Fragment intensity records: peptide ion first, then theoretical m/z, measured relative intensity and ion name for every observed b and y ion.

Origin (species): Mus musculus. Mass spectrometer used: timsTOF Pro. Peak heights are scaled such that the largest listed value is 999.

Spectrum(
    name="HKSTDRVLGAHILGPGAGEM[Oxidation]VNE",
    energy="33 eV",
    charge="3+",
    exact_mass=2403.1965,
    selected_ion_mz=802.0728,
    peaks={361.17: (482, "y(3)"), 569.27: (339, "b(5)"), 658.37: (999, "b(12)(2+)"), 714.91: (571, "b(13)(2+)"), 743.42: (553, "b(14)(2+)"), 919.38: (410, "y(9)"), 949.01: (945, "b(19)(2+)"), 976.40: (401, "y(10)"), 1022.52: (464, "b(20)(2+)"), 1070.03: (508, "y(21)(2+)"), 1072.06: (446, "b(21)(2+)"), 1089.49: (89, "y(11)")}
)

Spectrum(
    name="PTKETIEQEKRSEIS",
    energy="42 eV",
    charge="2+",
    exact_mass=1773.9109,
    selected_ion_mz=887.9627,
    peaks={327.20: (309, "b(3)"), 435.21: (508, "y(4)"), 456.25: (883, "b(4)"), 557.29: (486, "b(5)"), 591.31: (999, "y(5)"), 670.38: (767, "b(6)"), 719.40: (939, "y(6)"), 799.42: (276, "b(7)"), 848.45: (552, "y(7)"), 927.48: (392, "b(8)"), 976.51: (613, "y(8)"), 1056.52: (414, "b(9)")}
)

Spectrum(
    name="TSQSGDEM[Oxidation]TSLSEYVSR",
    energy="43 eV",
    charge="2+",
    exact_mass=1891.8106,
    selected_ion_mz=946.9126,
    peaks={361.22: (900, "y(3)"), 461.20: (604, "b(5)"), 524.28: (641, "y(4)"), 576.23: (530, "b(6)"), 653.33: (789, "y(5)"), 705.27: (456, "b(7)"), 740.36: (999, "y(6)"), 852.30: (851, "b(8)"), 853.44: (222, "y(7)"), 940.47: (506, "y(8)"), 953.35: (691, "b(9)"), 1040.38: (259, "b(10)"), 1041.52: (542, "y(9)")}
)

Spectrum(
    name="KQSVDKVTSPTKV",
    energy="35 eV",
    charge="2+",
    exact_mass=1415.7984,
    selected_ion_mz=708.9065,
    peaks={347.23: (456, "y(3)"), 443.26: (999, "b(4)"), 444.28: (789, "y(4)"), 531.31: (938, "y(5)"), 558.29: (789, "b(5)"), 632.36: (740, "y(6)"), 686.38: (654, "b(6)"), 731.43: (703, "y(7)"), 785.45: (518, "b(7)"), 859.52: (493, "y(8)"), 886.50: (321, "b(8)"), 973.53: (469, "b(9)"), 974.55: (826, "y(9)"), 1070.58: (801, "b(10)"), 1073.62: (111, "y(10)")}
)

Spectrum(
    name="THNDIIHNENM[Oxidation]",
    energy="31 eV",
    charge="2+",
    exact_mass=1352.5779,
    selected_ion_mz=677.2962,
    peaks={353.16: (164, "b(3)"), 409.14: (314, "y(3)"), 468.18: (599, "b(4)"), 523.18: (942, "y(4)"), 581.27: (999, "b(5)"), 660.24: (849, "y(5)"), 694.35: (485, "b(6)"), 773.32: (492, "y(6)"), 831.41: (378, "b(7)"), 886.41: (143, "y(7)"), 945.45: (171, "b(8)"), 1001.44: (428, "y(8)"), 1074.50: (307, "b(9)")}
)